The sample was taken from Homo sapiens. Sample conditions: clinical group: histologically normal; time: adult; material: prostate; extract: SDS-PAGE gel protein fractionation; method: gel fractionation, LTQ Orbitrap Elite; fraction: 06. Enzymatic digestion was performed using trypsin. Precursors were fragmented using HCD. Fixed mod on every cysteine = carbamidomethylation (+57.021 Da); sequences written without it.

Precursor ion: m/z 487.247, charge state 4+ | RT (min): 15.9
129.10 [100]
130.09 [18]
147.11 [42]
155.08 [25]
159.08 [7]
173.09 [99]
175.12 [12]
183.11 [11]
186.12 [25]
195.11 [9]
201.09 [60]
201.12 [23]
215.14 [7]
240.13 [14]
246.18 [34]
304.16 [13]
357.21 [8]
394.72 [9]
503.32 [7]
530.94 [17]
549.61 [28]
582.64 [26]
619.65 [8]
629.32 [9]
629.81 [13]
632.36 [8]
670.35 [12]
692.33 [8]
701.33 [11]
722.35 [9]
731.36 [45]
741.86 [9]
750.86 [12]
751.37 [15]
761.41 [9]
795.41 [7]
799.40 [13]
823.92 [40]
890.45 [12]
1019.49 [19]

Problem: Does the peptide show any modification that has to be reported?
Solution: Modifications to report: none.

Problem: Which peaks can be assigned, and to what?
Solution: 129.10 [y1-H2O], 173.09 [a2], 201.09 [b2], 731.36 [y12 2+], 147.11 [y1], 823.92 [y14 2+], 246.18 [y2], 549.61 [y14 3+], 582.64 [y15 3+], 186.12 [GK internal], 1019.49 [y8], 130.09 [y1-NH3], 799.40 [b8], 629.81 [y10-NH3 2+], 890.45 [y7], 722.35 [y12-H2O 2+], 761.41 [y6], 629.32 [y10-H2O 2+], 357.21 [y3-H2O], 632.36 [y5], 795.41 [y13 2+], 503.32 [y4]

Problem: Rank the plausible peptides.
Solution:
  AEVGKGEQKEEEEKEVK, firm, 99%